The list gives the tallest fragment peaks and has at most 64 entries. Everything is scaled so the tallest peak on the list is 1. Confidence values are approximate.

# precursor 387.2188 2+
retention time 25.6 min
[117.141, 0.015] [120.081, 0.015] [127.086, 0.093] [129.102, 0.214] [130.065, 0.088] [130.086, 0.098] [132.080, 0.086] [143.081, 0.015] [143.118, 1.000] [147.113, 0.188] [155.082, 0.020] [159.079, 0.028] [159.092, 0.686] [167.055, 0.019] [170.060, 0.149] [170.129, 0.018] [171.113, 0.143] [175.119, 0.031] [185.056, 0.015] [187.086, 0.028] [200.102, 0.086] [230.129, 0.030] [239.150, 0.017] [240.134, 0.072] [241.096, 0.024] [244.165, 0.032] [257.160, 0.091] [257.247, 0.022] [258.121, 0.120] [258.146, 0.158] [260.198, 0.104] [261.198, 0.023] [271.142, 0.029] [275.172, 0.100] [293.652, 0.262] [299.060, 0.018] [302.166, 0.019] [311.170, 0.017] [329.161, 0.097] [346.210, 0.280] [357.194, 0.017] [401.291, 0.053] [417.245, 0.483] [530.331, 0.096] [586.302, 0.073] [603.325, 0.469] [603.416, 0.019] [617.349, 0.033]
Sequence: GLWAAQK (0.99)
Mods: none
Chemical formula: C36H56N10O9
Calculated mass: 772.4232 Da
Share of listed intensity explained: 78%
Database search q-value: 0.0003
From protein: Laminin subunit alpha-5 (LAMA5, A0A8C0Z4K3)
Position in protein: 3189-3195
Species: Canis lupus
Order not fixed by the main ion series: G1-L2
Ion assignments:
y1 +K 147.113
y2 +Q 275.172
y3 +A 346.210
y4 +A 417.245
y5 +W 603.325
y5++ 302.166
b2 +GL 171.113
b3 +W 357.194
y1-H2O 129.102
y1-NH3 130.086
y2-H2O 257.160
y2-NH3 258.146
y5-NH3 586.302
y5-NH3++ 293.652
a2 143.118
internal AA 143.081
internal AQ 200.102
internal AAQ 271.142
internal WAA 329.161
W immonium 159.092

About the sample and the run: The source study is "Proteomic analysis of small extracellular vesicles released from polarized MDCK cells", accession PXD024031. Origin (species): Canis lupus familiaris. Experimental condition: strain: MDCK; material: small extracellular vesicles (100,000 g pellet) from conditioned medium; medium: culture medium without fetal bovine serum. Protease used: trypsin. Acquisition instrument: Q Exactive.